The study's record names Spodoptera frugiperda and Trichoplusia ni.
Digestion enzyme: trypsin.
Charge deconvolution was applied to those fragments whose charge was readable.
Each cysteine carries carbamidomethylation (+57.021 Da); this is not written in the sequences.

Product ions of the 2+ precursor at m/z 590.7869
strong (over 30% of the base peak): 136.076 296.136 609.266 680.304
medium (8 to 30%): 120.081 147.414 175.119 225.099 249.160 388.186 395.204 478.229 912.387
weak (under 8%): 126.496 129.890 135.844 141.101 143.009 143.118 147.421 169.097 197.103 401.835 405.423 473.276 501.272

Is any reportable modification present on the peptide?
Yes, the following: cyclisation to pyroglutamate on the N-terminus.

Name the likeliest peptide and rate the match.
[-17.0265]-QLYIAMTSDR
Confidence in the match: almost certain
Alternative assignments: none found

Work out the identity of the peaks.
[(136.076, "immonium Y"), (175.119, "y1"), (296.136, "y5-H2O++"), (388.186, "b3"), (473.276, "a4"), (478.229, "y4"), (501.272, "b4"), (609.266, "y5"), (680.304, "y6")]